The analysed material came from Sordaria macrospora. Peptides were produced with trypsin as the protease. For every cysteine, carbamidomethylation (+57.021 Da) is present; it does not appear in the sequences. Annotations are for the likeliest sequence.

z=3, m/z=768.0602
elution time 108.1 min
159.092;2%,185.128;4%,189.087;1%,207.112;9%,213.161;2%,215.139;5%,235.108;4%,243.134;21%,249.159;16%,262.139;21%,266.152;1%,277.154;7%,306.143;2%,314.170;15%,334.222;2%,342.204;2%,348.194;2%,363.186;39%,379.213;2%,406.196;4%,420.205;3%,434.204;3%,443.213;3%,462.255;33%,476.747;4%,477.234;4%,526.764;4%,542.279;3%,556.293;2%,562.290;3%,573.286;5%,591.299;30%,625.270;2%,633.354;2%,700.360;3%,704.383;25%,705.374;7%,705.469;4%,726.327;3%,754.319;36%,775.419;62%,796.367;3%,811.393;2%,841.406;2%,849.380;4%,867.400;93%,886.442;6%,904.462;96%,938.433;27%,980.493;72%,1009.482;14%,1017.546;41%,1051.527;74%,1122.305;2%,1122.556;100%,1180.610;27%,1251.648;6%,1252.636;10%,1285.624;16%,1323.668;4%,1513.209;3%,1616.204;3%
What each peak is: 185.13 -> internal LA; 207.11 -> internal AY-CO; 215.14 -> internal EL-CO; 235.11 -> internal AY; 243.13 -> internal EL; 249.16 -> internal YL-CO; 262.14 -> y2; 277.15 -> internal YL; 306.14 -> internal AAY; 314.17 -> internal LEA; 342.20 -> internal LEV; 348.19 -> internal AYL; 363.19 -> y3; 379.21 -> b4; 406.20 -> internal YLE; 434.20 -> b8++; 443.21 -> internal EALE; 462.26 -> y4; 477.23 -> internal AYLE; 573.29 -> y5-H2O; 591.30 -> y5; 625.27 -> b6; 704.38 -> y6; 726.33 -> a7; 754.32 -> b7; 775.42 -> y7; 867.40 -> b8; 886.44 -> y8-H2O; 904.46 -> y8; 980.49 -> b9; 1017.55 -> y9; 1051.53 -> b10; 1122.56 -> b11; 1180.61 -> y10; 1251.65 -> y11; 1285.62 -> b12
Leading candidate: AGIHDMELLAAYLEALEVTDK (prob. 99%)
Molecular formula: C102H164N24O34S
Theoretical neutral mass: 2301.1562 Da
Species: Sordaria macrospora